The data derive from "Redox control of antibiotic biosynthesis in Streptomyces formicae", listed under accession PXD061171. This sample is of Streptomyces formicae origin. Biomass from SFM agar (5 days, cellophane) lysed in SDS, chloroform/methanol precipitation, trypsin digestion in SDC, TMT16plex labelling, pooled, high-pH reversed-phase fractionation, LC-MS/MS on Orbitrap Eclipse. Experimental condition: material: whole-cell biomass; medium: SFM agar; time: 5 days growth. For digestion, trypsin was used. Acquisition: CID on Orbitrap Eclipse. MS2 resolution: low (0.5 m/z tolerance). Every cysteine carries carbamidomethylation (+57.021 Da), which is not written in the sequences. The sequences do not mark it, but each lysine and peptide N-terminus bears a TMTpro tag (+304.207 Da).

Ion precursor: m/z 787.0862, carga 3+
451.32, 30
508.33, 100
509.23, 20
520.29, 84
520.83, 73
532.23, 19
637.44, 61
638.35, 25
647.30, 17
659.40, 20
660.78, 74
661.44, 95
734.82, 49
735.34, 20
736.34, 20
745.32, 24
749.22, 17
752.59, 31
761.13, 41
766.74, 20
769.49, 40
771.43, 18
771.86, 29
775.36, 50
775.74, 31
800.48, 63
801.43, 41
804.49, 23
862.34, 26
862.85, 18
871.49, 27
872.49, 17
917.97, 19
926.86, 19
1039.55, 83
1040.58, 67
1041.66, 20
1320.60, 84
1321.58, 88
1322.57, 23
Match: WTLVDAGDGTPAAYEGK (90%)
Chemical formula: C94[13C]14H165N21[15N]4O33
Calculated mass: 2358.2353 Da
Explained intensity: 60%
Bonds covered: 7 of 16
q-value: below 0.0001
From protein: Putative secreted peptidase (KY5_2507c, A0A291Q7P9)
Stretches of unproven order: W1-V4, D5-T10, P11-A12
Marked peaks:
508.33	y(2)
1321.58	b(10) isotope
1320.60	b(10)
520.29	y(7)²⁺
1039.55	y(7)
660.78	b(10)²⁺
1040.58	y(7) isotope
800.48	y(4)
637.44	y(3)
801.43	y(4) isotope
451.32	y(1)
871.49	y(5)
862.34	b(14)²⁺
638.35	y(3) isotope
745.32	b(12)²⁺
804.49	b(4)
509.23	y(2) isotope
736.34	b(12)-H2O²⁺ or b(12)-NH3²⁺
771.43	b(13)-H2O²⁺
872.49	y(5) isotope